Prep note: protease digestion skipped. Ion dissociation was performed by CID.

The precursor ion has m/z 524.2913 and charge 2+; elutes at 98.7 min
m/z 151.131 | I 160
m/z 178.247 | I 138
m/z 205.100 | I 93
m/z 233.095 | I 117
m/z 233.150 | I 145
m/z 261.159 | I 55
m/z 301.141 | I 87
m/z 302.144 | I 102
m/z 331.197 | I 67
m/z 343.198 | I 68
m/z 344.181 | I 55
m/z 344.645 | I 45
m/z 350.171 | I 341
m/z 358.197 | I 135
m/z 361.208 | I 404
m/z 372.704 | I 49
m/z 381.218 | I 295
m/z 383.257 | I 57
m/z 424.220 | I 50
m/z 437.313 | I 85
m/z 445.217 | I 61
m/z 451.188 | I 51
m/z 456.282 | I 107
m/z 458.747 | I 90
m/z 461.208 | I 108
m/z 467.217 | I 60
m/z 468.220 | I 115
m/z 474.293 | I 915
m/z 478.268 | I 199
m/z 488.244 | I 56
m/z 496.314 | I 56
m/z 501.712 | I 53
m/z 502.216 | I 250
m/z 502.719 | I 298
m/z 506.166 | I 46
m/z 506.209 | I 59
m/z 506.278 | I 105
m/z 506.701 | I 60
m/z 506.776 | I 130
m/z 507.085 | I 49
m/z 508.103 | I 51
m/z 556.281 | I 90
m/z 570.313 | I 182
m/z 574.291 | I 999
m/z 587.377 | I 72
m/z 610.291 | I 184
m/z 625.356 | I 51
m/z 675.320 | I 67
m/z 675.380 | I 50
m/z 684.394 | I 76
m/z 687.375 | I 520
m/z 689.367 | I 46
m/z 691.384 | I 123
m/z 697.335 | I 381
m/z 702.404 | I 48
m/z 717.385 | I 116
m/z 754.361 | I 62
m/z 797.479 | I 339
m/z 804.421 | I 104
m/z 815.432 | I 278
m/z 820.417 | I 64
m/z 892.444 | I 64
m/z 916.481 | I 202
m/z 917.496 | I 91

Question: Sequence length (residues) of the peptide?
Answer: It has 9 residues.

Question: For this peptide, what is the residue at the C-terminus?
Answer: L/I, leucine or isoleucine.

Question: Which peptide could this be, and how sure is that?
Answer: TMLDILQTL
Chance of being right: 0.99
Other possibilities: none

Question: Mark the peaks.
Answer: {"a2": 205.100, "b2": 233.095, "y2": 233.150, "y3-H2O": 343.198, "y3-NH3": 344.181, "y3": 361.208, "y4-H2O": 456.282, "b4": 461.208, "y4": 474.293, "b5-H2O": 556.281, "b5": 574.291, "y5": 587.377, "y6-H2O": 684.394, "b6": 687.375, "y6": 702.404, "y7-H2O": 797.479, "b7": 815.432, "b8": 916.481}
Another precursor seems to contribute: LLDDIFAQL (2+, m/z 524.29): y3 331.197, y4 478.268, b5 570.313, b6 717.385